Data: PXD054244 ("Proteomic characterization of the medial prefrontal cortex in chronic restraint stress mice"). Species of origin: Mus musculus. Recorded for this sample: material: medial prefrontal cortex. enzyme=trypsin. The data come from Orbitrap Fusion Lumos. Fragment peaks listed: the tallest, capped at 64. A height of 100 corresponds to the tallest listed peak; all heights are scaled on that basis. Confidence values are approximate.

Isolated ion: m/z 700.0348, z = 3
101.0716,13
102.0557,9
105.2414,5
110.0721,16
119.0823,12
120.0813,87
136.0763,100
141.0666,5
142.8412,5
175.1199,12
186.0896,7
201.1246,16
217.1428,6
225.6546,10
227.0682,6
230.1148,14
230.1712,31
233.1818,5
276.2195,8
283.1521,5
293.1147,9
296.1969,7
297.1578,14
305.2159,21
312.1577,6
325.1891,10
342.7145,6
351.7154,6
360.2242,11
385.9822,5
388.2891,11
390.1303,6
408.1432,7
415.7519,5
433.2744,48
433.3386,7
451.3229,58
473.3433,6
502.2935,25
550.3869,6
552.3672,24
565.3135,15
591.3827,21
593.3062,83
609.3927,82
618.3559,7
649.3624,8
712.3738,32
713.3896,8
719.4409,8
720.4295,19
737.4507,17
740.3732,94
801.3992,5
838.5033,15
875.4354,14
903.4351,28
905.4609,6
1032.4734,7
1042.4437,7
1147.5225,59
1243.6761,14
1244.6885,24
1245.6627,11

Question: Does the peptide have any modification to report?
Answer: Yes, it bears a TMTpro tag on the N-terminus, carbamidomethylation on C2 and a TMTpro tag on K12.

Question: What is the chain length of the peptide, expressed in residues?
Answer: Residues: 12.

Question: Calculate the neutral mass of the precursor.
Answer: The m/z less the proton mass (1.00728), all multiplied by 3, is 2097.083 Da.

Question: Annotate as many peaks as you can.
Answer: y1 +K[+304.2071] 451.32, y2 +T 552.37, y3 +G 609.39, y4 +Q 737.45, y5 +T 838.50, b1 +[+304.2071]-Q 433.27, b2 +C[+57.0215] 593.31, b3 +F 740.37, b4 +Y 903.44, b5 +E 1032.47, b6 +D 1147.52, y3-H2O 591.38, y3-H2O 2+ 296.20, y4-H2O 719.44, y4-NH3 720.43, y4-H2O 2+ 360.22, a2 565.31, a3 712.37, int. QG 186.09, int. TQ 230.11, int. YE 293.11, int. YED-H2O 390.13, int. YED 408.14, imm. Q 101.07, imm. E 102.06, imm. F 120.08, imm. Y 136.08, intact tag 305.22

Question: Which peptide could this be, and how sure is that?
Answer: [+304.2071]-QC[+57.0215]FYEDITQGTK[+304.2071]
Confidence in the match: almost certain
Lower-ranked matches: none close

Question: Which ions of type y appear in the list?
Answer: y1, y2, y3, y4 and y5.